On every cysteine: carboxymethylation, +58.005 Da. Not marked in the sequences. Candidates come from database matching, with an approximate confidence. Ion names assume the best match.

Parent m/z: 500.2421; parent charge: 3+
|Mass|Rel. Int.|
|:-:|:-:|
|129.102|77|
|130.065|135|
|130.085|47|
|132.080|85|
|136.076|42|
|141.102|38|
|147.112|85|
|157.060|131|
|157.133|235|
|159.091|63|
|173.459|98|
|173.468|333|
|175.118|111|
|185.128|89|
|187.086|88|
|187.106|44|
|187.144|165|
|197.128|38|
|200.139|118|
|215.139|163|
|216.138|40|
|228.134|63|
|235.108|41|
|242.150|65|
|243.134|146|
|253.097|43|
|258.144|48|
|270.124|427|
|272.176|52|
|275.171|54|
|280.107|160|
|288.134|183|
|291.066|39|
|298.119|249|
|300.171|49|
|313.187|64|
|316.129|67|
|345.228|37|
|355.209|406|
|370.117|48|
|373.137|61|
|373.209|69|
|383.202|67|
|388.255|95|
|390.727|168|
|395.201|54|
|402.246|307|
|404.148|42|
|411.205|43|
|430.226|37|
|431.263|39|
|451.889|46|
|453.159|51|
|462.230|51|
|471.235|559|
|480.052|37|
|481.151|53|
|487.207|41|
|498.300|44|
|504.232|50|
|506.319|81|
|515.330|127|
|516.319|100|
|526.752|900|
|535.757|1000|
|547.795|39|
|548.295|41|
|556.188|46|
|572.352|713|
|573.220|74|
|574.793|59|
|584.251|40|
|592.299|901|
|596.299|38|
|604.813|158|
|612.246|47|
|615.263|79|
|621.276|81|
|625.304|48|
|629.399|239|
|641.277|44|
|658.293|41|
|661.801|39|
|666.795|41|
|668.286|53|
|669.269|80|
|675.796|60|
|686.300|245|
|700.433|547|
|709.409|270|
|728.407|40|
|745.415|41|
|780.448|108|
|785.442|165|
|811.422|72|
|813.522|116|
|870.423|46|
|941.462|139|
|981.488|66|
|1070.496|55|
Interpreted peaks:
175.118 → y1 +R
345.228 → y3 +GI
402.246 → y4 +G
515.330 → y5 +I
572.352 → y6 +G
709.409 → y7 +H
355.209 → y7^2+
780.448 → y8 +A
390.727 → y8^2+
941.462 → y9 +C
471.235 → y9^2+
1070.496 → y10 +E
535.757 → y10^2+
592.299 → y11^2+ +I
395.201 → y11^3+
316.129 → b2 +EW
498.300 → y5-NH3
526.752 → y10-H2O^2+
298.119 → b2-H2O
411.205 → b3-H2O
288.134 → a2
228.134 → internal-GIG
272.176 → internal-WI-CO
291.066 → internal-EC
300.171 → internal-WI
370.117 → internal-CAH
404.148 → internal-IEC
159.091 → immonium W
Top candidate: EWIECAHGIGGIR - 99%
Mods: only the fixed ones
Matched intensity: 50%
Residues whose order the peaks leave open: E1-W2, G11-I12
Likely co-fragmented peptide: IEDEQALAIQLQK/3 at m/z 500.28, with y1 147.112, b2 243.134, y2 275.171, y3 388.255, b4 487.207, b5 615.263, y5 629.399, b6 686.300, y6 700.433, y7 813.522, b8 870.423

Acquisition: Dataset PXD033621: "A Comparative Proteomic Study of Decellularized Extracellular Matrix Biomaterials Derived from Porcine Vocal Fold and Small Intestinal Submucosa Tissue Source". The origin of the sample is Sus scrofa. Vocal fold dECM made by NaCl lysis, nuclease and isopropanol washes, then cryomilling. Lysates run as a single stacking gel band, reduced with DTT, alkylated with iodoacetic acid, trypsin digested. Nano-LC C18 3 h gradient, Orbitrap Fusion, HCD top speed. Sample details: material: vocal fold; treatment: decellularized. Proteins were digested with trypsin. The instrument used was Orbitrap Fusion.